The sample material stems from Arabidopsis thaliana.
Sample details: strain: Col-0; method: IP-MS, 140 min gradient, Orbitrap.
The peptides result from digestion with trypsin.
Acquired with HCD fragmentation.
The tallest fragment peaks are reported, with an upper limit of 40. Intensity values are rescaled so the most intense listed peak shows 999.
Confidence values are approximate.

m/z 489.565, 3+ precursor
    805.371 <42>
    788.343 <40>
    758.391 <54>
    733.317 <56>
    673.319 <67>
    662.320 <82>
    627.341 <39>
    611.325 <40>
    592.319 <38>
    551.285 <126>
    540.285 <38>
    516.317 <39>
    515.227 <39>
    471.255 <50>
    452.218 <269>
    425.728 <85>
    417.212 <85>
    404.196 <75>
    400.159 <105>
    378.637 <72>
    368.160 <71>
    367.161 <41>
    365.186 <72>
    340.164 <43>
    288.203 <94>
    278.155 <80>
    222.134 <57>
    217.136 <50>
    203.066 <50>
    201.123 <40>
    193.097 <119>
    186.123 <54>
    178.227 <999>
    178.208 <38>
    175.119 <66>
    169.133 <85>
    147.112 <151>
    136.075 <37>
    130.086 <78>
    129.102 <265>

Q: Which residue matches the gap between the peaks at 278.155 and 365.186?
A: Delta = 87.031; match: serine (S) (residue mass 87.032).

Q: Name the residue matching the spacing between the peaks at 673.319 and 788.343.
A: Difference 115.024, in line with aspartate (D) (residue mass 115.027).

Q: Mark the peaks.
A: 147.112 y1 | 278.155 y2 | 365.186 y3 | 452.218 y4 | 551.285 y5 | 186.123 b2 | 471.255 b5 | 673.319 b7 | 788.343 b8 | 129.102 y1-H2O | 130.086 y1-NH3 | 662.320 y6-NH3 | 340.164 b4-H2O | 540.285 b6-H2O

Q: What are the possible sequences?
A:
#1 GKDGLSDDQVSSMK, 99%

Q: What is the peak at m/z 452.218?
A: That peak, m/z 452.218, is y4: the last 4 residues (SSMK), charge 1+.

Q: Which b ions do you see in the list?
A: b2, b5, b7 and b8.